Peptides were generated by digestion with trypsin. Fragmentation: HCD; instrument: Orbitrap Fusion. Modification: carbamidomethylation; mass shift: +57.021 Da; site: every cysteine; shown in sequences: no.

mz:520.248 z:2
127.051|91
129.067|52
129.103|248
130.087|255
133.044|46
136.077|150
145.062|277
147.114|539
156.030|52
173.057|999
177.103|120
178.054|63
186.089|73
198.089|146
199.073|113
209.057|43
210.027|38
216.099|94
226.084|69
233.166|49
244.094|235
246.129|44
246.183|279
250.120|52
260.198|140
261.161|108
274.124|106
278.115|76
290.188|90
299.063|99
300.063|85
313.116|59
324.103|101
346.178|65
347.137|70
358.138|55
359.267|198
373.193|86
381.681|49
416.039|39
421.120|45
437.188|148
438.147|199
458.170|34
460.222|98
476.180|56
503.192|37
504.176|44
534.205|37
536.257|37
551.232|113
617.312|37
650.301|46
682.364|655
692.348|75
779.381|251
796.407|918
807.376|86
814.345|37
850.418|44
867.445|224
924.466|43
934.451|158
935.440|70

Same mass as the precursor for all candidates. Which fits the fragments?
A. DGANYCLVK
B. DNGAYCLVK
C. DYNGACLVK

DGANYCLVK (A).

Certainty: 0.99
Peak labels: y1 (147.114); y2 (246.183); y3 (359.267); y5 (682.364); y6 (796.407); y7 (867.445); y8 (924.466); b2 (173.057); b3 (244.094); b4 (358.138); y1-H2O (129.103); y1-NH3 (130.087); y6-NH3 (779.381); y7-NH3 (850.418); b3-H2O (226.084); b5-H2O (503.192); b5-NH3 (504.176); a2 (145.062); a3 (216.099); int(GA) (129.067); int(AN) (186.089); int(CL-CO) (246.129); int(NY-CO) (250.120); int(CL) (274.124); int(NY) (278.115); int(YC) (324.103); int(CLV) (373.193); int(YCL) (437.188); int(NYC) (438.147); int(YCLV) (536.257); int(NYCL) (551.232); imm. C(cam) (133.044); imm. Y (136.077)